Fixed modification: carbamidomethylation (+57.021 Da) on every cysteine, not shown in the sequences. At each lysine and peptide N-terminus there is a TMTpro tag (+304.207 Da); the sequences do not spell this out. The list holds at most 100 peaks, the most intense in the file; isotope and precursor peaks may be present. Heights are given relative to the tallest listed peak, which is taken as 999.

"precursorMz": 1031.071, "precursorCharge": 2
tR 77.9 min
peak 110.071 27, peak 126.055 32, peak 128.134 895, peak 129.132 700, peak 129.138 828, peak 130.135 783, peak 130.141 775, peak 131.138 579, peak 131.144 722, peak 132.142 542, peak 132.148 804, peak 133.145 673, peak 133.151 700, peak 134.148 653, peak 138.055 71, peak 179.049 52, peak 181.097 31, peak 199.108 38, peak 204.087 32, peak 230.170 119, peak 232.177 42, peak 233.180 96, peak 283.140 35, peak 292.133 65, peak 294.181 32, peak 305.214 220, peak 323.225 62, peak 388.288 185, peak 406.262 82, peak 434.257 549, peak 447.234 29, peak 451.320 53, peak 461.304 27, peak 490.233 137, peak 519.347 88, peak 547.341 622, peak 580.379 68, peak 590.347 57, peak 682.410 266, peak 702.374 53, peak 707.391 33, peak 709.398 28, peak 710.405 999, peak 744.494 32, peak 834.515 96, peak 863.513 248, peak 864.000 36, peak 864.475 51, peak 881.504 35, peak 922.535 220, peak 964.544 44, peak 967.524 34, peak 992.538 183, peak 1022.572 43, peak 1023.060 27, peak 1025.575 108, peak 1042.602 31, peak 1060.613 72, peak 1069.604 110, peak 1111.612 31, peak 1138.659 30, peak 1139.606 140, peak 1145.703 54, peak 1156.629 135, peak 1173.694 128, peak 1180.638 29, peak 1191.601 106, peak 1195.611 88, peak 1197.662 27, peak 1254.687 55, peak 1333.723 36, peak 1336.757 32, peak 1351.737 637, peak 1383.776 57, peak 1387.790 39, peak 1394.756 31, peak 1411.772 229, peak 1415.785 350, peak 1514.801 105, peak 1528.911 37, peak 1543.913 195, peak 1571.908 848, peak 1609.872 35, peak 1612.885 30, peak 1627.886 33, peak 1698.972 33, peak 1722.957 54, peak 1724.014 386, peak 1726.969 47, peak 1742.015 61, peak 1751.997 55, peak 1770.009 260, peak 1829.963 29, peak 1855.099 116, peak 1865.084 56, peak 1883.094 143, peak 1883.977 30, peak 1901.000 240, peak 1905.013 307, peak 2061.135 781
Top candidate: ELYPGQFKPTIC
Conf.: near certain
Modifications: only the fixed ones; Elemental formula: C83[13C]14H151N17[15N]4O25S; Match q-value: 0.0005; Protein match: NAD-dependent protein deacetylase sirtuin-2 (Sirt2, Q5RJQ4); Position in protein: 100-111; Taxon: Rattus norvegicus; Measured neutral mass: 2060.127 Da; Stretches of unproven order: P9-T10
Assignments:
  179.049 y1
  292.133 y2
  490.233 y4
  922.535 y5
  1069.604 y6
  1197.662 y7
  1254.687 y8
  1351.737 y9
  1514.801 y10
  1627.886 y11
  434.257 b1
  547.341 b2
  710.405 b3
  864.475 b5
  992.538 b6
  1139.606 b7
  1571.908 b8
  1770.009 b10
  1883.094 b11
  1180.638 y7-NH3
  1333.723 y9-H2O
  1609.872 y11-H2O
  1751.997 b10-H2O
  1865.084 b11-H2O
  406.262 a1
  519.347 a2
  682.410 a3
  964.544 a6
  1111.612 a7
  1543.913 a8
  1742.015 a10
  1855.099 a11
  2061.135 parent
  181.097 int(PT-H2O)
  199.108 int(PT)
  283.140 int(PGQ)
  580.379 int(FK)
  744.494 int(KPTI)
  305.214 tag ion
  128.134 reporter
  129.132 reporter
  129.138 reporter
  130.135 reporter
  130.141 reporter
  131.138 reporter
  131.144 reporter
  132.142 reporter
  132.148 reporter
  133.145 reporter
  133.151 reporter
  134.148 reporter

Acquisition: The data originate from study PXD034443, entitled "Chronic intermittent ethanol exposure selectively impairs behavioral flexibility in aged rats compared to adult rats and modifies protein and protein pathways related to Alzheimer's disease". This sample is of Rattus norvegicus origin. The digest was prepared with trypsin. The instrument was Q Exactive HF.